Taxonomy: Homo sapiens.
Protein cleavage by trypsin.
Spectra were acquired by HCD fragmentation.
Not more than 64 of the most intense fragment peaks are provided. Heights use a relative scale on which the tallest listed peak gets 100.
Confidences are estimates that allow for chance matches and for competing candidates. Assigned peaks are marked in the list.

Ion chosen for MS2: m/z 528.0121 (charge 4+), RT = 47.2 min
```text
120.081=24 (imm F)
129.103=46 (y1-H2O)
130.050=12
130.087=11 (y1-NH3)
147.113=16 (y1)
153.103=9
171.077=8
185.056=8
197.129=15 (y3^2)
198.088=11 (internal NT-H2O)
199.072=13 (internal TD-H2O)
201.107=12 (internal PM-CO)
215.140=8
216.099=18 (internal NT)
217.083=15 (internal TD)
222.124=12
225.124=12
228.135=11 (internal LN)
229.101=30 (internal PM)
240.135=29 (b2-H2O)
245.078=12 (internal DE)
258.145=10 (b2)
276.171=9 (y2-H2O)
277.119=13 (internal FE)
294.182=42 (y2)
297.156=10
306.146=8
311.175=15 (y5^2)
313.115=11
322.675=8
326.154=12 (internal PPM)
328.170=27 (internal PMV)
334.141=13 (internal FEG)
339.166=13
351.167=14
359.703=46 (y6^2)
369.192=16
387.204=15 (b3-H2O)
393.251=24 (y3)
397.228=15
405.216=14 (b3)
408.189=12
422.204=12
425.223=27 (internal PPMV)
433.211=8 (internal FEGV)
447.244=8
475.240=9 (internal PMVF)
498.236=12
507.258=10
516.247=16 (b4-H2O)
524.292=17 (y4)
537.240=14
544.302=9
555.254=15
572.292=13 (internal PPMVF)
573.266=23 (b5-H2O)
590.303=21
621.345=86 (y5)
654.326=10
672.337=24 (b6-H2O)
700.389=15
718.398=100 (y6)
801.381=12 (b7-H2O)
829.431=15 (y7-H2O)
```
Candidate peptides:
1. EKFEGVELNTDEPPMVFK, probability 90%
Chemical formula: C95H145N21O31S | Monoisotopic mass: 2108.0136 Da | Error: +2.7 ppm | Backbone bonds with an ion: 8 of 17 | Protein: Ubiquitin carboxyl-terminal hydrolase 14 (USP14, P54578)